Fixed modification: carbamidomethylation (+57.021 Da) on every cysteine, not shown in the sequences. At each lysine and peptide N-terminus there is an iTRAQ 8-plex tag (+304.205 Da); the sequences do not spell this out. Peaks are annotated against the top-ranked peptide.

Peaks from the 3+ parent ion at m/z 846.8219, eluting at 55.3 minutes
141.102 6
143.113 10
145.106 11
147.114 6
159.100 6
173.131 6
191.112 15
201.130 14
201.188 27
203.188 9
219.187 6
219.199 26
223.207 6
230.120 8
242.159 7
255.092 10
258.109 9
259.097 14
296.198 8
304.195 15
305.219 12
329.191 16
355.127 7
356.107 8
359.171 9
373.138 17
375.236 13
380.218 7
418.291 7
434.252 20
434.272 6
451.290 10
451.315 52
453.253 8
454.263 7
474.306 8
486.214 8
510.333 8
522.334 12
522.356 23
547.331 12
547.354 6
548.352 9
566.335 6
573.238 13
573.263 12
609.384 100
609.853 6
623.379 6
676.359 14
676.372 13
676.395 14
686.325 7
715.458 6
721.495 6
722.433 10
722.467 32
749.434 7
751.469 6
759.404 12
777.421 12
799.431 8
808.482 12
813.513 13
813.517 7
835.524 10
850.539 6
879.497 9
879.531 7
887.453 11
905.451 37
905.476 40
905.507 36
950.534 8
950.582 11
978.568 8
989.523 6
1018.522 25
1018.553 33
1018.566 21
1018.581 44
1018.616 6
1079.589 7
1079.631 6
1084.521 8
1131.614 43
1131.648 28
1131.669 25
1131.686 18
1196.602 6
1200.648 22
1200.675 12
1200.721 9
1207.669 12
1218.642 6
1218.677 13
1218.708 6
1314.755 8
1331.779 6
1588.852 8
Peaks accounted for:
451.315 y1
522.356 y2
609.384 y3
722.467 y4
950.582 y6
1079.631 y7
1207.669 y8
434.252 b1
547.331 b2
676.372 b3
777.421 b4
905.476 b5
1018.566 b6
1131.648 b7
1218.677 b8
1331.779 b9
1588.852 b11
808.482 y12-H2O^2+
759.404 b4-H2O
1200.675 b8-H2O
1314.755 b9-NH3
749.434 a4
486.214 int. LQED
Possible peptides:
- ELETQLISLQEDLISAK, probability 99%
Mods: only the fixed ones; From protein: Uncharacterized protein (Ahy_A06g028755, A0A445CRR2); Taxon: Arachis hypogaea; Observed mass: 2537.444 Da; Order taken from the database: D12-L13

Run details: The origin of the sample is Arachis hypogaea. Experimental condition: run type: fraction series; material: shell; extract: high-pH reversed-phase peptide fraction; itraq channels: mixed treatment conditions. Enzyme: trypsin. The peptides were measured on TripleTOF 5600.